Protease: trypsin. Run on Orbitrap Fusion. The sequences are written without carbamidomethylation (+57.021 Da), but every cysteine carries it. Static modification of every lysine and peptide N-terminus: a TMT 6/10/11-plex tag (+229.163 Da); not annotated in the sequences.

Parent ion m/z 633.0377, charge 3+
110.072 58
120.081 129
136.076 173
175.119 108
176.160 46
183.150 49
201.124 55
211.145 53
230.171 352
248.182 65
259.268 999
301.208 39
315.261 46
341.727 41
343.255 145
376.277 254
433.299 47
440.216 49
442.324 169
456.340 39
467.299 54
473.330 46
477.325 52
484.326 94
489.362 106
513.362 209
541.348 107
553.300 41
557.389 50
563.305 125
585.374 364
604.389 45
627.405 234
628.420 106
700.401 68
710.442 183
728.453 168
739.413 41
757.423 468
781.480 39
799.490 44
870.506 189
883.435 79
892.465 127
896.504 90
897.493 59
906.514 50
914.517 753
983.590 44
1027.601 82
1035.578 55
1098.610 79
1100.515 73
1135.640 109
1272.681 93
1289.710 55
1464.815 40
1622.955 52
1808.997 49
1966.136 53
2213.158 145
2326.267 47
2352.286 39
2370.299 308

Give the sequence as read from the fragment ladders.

Precursor record: m/z 633.0377 | charge 3+ | neutral mass 1896.091 Da.

For the y series, read from the C-terminus and start from water plus a proton (19.018):
y1 175.119: +156.101 = R
y? 484.326: +309.207 = an unresolved gap
y? 585.374: +101.048 = T
y? 700.401: +115.027 = D
y? 757.423: +57.022 = G
y? 870.506: +113.083 = L/I
y? 983.590: +113.084 = L/I
y? 1098.610: +115.020 = D
From: last y ion; to: whole peptide (MH+); difference: 798.49 = an unresolved gap

The b ions, taken from the N-terminus, build up from a proton (1.007):
b1 343.255: +342.248 = L/I with the terminal +229.16
b2 442.324: +99.069 = V
b3 513.362: +71.038 = A
b4 627.405: +114.043 = N
b5 728.453: +101.048 = T
b6 799.490: +71.037 = A
b7 914.517: +115.027 = D
b8 1027.601: +113.084 = L/I

So far the sequence reads LVANTADLLGDT(309.207 Da)R, with masses in place of the unread parts. L is written for L/I.

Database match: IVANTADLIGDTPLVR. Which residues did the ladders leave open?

309.207 = PLV (calculated 309.205)
Whole peptide: calculated 1896.088 Da, measured 1896.091.

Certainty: near certain, 99%
Fragment annotation:
mz,ion
175.119,y1
183.150,internal-PL-CO
211.145,internal-PL
230.171,intact tag
315.261,a1
343.255,b1
442.324,b2
467.299,y4-NH3
484.326,y4
513.362,b3
585.374,y5
627.405,b4
700.401,y6
710.442,b5-H2O
728.453,b5
739.413,y7-H2O
757.423,y7
781.480,b6-H2O
799.490,b6
870.506,y8
896.504,b7-H2O
897.493,b7-NH3
914.517,b7
983.590,y9
1027.601,b8
1098.610,y10